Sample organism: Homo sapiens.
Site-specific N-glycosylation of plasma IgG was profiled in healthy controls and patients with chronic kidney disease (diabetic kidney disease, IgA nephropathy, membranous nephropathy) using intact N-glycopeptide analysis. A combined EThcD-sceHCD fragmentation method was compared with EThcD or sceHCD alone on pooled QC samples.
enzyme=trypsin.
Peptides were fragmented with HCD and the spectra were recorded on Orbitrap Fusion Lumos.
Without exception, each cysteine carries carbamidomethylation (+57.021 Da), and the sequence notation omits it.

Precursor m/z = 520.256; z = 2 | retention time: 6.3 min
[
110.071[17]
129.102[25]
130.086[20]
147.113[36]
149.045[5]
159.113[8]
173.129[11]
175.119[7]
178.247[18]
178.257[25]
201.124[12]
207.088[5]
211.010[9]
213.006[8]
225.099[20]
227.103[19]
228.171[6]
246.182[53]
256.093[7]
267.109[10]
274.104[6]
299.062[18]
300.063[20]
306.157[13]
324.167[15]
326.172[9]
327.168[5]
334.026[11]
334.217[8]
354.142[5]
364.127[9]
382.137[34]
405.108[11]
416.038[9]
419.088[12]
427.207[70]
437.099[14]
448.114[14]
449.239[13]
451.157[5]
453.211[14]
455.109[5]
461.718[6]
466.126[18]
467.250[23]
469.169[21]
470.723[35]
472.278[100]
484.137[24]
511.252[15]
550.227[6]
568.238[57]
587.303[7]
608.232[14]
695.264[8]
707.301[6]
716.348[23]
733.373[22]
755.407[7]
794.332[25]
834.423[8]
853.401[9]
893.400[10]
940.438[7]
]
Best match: VSHEDPEVK
How sure: near certain
PTMs: none
Calculated monoisotopic mass: 1038.4982 Da
Cleavages seen: 7 of 8
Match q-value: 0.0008
Precursor neutral mass: 1038.497 Da
Cleavage: one end was not made by the enzyme
Residues whose order the peaks leave open: P6-E7
Matched peaks:
mz,ion
147.113,y1
246.182,y2
472.278,y4
587.303,y5
716.348,y6
853.401,y7
427.207,y7^2
940.438,y8
470.723,y8^2
324.167,b3
453.211,b4
568.238,b5
794.332,b7
893.400,b8
129.102,y1-H2O
130.086,y1-NH3
228.171,y2-H2O
461.718,y8-H2O^2
306.157,b3-H2O
550.227,b5-H2O
159.113,a2
511.252,prec-H2O^2
207.088,int. SH-H2O
225.099,int. SH
227.103,int. PE
267.109,int. HE
326.172,int. PEV
354.142,int. SHE
364.127,int. HED-H2O
382.137,int. HED
469.169,int. SHED
110.071,immonium H